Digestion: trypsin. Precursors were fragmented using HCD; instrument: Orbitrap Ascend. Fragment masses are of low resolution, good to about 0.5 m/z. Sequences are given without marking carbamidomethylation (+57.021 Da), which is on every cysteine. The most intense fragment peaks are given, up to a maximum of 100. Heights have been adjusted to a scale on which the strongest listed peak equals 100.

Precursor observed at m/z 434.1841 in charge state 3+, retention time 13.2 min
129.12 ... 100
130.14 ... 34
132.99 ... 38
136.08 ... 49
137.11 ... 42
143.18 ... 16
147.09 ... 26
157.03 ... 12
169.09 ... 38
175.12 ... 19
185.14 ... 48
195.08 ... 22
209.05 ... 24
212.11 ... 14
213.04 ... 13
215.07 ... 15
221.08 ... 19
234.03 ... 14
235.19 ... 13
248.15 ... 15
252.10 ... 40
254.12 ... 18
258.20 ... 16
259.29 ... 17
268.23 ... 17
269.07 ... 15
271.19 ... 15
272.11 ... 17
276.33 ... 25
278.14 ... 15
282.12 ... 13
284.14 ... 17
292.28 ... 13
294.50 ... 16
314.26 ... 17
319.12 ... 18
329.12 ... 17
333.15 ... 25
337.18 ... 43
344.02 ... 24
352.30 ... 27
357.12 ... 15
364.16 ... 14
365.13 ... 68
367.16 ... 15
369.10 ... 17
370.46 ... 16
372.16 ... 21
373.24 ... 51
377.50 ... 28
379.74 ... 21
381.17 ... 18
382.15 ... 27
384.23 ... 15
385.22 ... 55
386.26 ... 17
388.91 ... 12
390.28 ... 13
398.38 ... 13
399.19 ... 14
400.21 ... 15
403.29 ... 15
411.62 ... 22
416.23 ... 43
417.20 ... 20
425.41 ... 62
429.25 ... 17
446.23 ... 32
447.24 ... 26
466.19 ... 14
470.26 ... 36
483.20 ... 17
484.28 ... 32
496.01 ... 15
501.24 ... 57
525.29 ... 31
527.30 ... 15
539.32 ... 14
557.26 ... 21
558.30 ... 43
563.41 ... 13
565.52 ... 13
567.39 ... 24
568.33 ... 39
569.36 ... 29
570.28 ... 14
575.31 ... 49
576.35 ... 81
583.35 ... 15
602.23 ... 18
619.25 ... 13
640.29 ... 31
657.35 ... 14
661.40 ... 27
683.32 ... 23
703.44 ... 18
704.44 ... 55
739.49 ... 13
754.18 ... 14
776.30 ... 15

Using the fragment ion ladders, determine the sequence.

Charge 3+ and m/z 434.1841 put the neutral mass of the precursor at 1299.530 Da.

y series, reading in from the C-terminus, initial value water plus a proton (19.018):
y? 185.14: +166.12 = unidentified residues
y? 272.11: +86.97 = S
y? 373.24: +101.13 = T
y? 501.24: +128.00 = K/Q
y? 661.40: +160.16 = C(+57.02)
y? 776.30: +114.90 = D
Between the last y ion and the whole peptide (MH+): 524.24 = unidentified residues

b ladder, read from the N-terminal end, beginning with a proton (1.007):
b2 195.08: +194.07 = possibly G + H, or P + P (order not shown)
b3 252.10: +57.02 = G
b4 365.13: +113.03 = L/I
b6 640.29: +275.16 = possibly C(+57.02) + D, or F + K/Q, or K/Q + M(+15.99) (order not shown)

Between the cleavages of b 365.13 and y 776.30, by the precursor mass: 160.12 = C(+57.02)

Together the steps give <194.07>GLCDC(K/Q)TS<166.12>, with each open stretch written as its mass. Mass does not tell L from I, so L stands for either.

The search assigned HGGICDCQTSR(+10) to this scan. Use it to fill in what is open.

194.07 Da is HG, whose residues add up to 194.080.
166.12 Da is R(+10), whose residues add up to 166.109.
Peptide mass: 1299.532 Da (calculated).

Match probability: 0.99
Peak labels:
185.14 → y(1)
272.11 → y(2)
373.24 → y(3)
501.24 → y(4)
661.40 → y(5)
776.30 → y(6)
388.91 → y(6)^2
195.08 → b(2)
252.10 → b(3)
365.13 → b(4)
640.29 → b(6)
254.12 → y(2)-18 or b(5)-18^2
525.29 → y(8)^2 or b(5)